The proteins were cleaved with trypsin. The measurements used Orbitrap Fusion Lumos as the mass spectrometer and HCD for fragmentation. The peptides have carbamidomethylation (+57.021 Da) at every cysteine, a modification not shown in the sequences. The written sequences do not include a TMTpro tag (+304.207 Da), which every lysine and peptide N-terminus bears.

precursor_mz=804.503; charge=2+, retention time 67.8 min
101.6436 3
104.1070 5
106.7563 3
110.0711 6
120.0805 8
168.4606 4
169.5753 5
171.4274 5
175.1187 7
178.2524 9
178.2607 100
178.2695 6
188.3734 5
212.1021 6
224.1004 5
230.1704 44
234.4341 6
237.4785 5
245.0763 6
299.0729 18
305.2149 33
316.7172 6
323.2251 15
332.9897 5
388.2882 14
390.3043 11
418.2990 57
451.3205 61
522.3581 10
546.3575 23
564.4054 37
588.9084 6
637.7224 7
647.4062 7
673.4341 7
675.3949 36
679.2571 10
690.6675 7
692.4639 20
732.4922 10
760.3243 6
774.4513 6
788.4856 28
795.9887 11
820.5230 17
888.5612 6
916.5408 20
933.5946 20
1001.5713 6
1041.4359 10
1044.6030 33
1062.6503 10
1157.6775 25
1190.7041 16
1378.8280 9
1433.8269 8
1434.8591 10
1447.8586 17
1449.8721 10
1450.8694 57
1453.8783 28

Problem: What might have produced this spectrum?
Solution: LQELQQLK
Estimated confidence: 99%

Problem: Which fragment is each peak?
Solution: y1 at 451.3205, b1 at 418.2990, y2 at 564.4054, b3 at 675.3949, cleaved tag at 305.2149, b6 at 1044.6030, b4 at 788.4856, b7 at 1157.6775, b2 at 546.3575, b5 at 916.5408, y3 at 692.4639, y4 at 820.5230, y7 at 1190.7041, a1 at 390.3043, p-NH3(2+) at 795.9887, y6 at 1062.6503, a3 at 647.4062

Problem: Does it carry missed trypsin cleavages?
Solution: Missed sites: 0.

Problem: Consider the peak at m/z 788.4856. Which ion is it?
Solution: m/z 788.4856 is assigned as b4, that is, the first 4 residues (LQEL), charge 1+.

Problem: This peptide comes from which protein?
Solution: Interferon-induced 35 kDa protein homolog (Ifi35, Q9D8C4), residues 23 to 30.

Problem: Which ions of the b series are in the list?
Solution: b1, b2, b3, b4, b5, b6 and b7.